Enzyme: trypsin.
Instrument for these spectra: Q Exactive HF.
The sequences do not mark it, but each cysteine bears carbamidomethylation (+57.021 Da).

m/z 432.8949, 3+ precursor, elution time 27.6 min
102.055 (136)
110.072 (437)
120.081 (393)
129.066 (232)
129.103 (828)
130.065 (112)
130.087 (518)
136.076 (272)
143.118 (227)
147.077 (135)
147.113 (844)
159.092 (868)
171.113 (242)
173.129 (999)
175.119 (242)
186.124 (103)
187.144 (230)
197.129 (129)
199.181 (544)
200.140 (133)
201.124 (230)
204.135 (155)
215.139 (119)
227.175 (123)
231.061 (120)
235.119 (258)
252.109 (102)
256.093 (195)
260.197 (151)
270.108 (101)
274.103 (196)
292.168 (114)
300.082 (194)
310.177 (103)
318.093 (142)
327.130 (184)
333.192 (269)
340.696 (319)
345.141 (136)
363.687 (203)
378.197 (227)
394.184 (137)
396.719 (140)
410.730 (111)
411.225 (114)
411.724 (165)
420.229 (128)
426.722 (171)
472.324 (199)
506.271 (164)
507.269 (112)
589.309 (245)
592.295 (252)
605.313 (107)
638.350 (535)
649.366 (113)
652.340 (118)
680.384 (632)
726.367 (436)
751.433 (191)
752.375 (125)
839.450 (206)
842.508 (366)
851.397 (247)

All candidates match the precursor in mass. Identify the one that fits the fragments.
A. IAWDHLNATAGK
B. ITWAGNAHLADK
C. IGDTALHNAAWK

C (IGDTALHNAAWK).

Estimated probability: 99%
Explained peaks:
  147.113 y1 +K
  333.192 y2 +W
  589.309 y5 +NAA
  726.367 y6 +H
  363.687 y6(2+)
  839.450 y7 +L
  420.229 y7(2+)
  506.271 y9(2+) +TA
  592.295 y11(2+) +GD
  171.113 b2 +IG
  129.103 y1-18
  130.087 y1-17
  143.118 a2
  256.093 internal-GDT-18
  274.103 internal-GDT
  345.141 internal-GDTA
  394.184 internal-HNAA
  110.072 immonium H
  159.092 immonium W